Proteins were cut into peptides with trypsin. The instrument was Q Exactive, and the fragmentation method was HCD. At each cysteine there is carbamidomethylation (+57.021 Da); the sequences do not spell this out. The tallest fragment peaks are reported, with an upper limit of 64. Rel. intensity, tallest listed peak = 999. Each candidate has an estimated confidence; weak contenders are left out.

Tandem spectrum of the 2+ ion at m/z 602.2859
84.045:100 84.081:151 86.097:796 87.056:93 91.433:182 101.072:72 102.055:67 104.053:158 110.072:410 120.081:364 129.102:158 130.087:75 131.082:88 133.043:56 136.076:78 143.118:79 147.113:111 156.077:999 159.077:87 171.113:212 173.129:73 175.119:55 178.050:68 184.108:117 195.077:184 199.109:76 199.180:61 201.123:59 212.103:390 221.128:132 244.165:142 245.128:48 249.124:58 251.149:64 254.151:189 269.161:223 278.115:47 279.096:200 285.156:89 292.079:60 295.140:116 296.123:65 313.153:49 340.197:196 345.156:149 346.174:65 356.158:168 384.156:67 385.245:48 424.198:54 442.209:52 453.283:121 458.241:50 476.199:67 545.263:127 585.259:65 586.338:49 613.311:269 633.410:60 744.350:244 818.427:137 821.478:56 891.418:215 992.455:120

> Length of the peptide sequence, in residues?
Number of residues: 10.

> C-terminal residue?
Histidine, written H.

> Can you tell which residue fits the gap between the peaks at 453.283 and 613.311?
A difference of 160.028 is observed; it matches cysteine (C) with carbamidomethylation, residue mass 160.031.

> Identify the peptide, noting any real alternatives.
* NPTFMCLALH [99%]

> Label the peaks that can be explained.
imm(L/I) = 86.10, a1 = 87.06, imm(M) = 104.05, imm(H) = 110.07, imm(F) = 120.08, imm(C(cam)) = 133.04, y1 = 156.08, int. PT-CO = 171.11, a2 = 184.11, b2-NH3 = 195.08, int. PT = 199.11, b2 = 212.10, int. TF-CO = 221.13, int. TF = 249.12, y2-H2O = 251.15, y2 = 269.16, a3 = 285.16, int. MC = 292.08, b3-H2O = 295.14, b3-NH3 = 296.12, b3 = 313.15, y3 = 340.20, int. CLA = 345.16, int. PTF = 346.17, b4-H2O = 442.21, y4 = 453.28, int. CLAL = 458.24, int. MCLA = 476.20, y9++ = 545.26, y5 = 613.31, y6 = 744.35, y7 = 891.42